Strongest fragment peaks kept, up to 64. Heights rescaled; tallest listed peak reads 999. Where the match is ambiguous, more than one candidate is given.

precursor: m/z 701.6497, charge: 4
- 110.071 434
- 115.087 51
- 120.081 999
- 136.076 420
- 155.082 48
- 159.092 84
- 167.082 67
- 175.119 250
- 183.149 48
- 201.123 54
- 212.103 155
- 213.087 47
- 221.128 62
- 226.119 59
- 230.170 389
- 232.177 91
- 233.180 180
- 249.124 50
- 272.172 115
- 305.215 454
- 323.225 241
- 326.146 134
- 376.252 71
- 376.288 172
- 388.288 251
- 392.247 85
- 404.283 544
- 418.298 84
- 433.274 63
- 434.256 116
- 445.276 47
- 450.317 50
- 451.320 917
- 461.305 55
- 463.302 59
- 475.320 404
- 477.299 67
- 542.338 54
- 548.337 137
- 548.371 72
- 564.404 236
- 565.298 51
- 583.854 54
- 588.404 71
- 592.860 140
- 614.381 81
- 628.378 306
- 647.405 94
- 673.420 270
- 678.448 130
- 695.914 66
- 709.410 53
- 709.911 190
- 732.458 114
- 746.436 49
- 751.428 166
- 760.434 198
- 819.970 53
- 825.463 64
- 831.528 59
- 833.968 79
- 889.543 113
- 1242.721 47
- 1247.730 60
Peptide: (tmtpro)-STK(tmtpro)TGTAYTFFTPNNIK(tmtpro) [secure, 99%]
Modifications: a TMTpro tag on the N-terminus, a TMTpro tag on K3 and a TMTpro tag on K17
Chemical formula: C110[13C]21H206N24[15N]6O36
Matched intensity: 49%
Backbone bonds with an ion: 12 of 16
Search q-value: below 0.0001
Species: Homo sapiens
Precursor neutral mass: 2802.570 Da
Order not shown by the fragments: T2-K3, T4-G5, F11-T12, P13-N14
Fragment ions: 120.081 = imm(F), 136.076 = imm(Y), 212.103 = int. PN, 221.128 = int. TF-28, 249.124 = int. TF, 305.215 = whole tag, 326.146 = int. PNN, 392.247 = b1, 445.276 = y5^2+, 451.320 = y1, 463.302 = b3^2+, 542.338 = b5^2+, 564.404 = y2, 583.854 = b6-18^2+, 592.860 = b6^2+, 628.378 = b7^2+, 678.448 = y3, 709.911 = b8^2+, 751.428 = b9-18^2+, 760.434 = b9^2+, 825.463 = b10-17^2+, 833.968 = b10^2+, 889.543 = y5

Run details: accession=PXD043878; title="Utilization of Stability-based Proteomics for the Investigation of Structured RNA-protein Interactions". The sample was sourced from Homo sapiens. Sample details: strain: LNCaP; material: nuclear lysate. Proteins were subjected to digestion with trypsin. Spectra from Orbitrap Exploris 480, fragmentation method HCD.